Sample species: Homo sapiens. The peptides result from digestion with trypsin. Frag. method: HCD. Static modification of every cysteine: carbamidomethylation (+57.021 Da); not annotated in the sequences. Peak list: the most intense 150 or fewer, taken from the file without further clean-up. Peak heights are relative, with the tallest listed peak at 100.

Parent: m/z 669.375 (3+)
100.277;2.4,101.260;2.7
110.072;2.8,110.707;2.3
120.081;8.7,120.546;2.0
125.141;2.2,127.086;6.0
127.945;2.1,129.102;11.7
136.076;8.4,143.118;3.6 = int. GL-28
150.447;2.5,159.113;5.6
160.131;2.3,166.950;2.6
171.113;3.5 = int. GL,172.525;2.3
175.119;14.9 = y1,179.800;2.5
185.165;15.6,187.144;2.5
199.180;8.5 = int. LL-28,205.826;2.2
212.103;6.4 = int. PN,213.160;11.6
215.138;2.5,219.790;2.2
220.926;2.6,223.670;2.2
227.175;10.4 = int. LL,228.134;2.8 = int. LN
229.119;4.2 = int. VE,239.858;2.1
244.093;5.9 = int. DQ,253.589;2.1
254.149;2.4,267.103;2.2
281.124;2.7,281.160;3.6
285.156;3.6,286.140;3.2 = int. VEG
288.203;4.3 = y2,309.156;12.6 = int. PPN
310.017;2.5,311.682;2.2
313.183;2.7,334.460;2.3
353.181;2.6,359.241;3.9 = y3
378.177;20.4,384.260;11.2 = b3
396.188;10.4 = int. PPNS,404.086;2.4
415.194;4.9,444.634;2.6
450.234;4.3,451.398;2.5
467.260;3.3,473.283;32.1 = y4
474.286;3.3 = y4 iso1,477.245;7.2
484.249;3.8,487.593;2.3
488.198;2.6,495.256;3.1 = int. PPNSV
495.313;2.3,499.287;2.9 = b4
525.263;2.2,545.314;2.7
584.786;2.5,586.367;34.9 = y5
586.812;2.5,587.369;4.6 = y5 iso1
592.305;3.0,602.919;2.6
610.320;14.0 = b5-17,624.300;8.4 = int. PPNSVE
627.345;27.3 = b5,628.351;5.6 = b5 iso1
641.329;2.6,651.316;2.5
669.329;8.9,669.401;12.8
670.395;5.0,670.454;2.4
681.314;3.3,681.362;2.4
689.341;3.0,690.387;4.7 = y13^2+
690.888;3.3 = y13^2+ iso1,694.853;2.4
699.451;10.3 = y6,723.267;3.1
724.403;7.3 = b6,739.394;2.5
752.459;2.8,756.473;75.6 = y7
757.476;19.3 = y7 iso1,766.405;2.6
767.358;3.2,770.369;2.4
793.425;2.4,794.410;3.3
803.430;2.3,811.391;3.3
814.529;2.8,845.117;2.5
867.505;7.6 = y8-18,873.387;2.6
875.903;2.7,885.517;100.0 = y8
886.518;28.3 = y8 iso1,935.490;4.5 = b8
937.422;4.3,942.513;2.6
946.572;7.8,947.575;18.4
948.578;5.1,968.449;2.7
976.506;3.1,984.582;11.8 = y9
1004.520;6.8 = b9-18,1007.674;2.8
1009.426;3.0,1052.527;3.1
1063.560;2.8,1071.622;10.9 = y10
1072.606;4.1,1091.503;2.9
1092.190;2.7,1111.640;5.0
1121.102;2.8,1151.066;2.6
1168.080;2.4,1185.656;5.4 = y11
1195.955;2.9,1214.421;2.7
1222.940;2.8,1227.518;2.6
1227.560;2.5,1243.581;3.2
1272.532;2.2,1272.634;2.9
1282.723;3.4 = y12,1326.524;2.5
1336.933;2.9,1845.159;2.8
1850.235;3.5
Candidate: [Carbamyl]-VLKDQPPNSVEGLLNALR 99%
Chemical formula: C87H148N26O28
Theoretical neutral mass: 2005.0956 Da
Protein: CYFIP-related Rac1 interactor B (CYRIB, Q9NUQ9)
Position in protein: 287-304
Order not fixed by the main ion series: V1-K3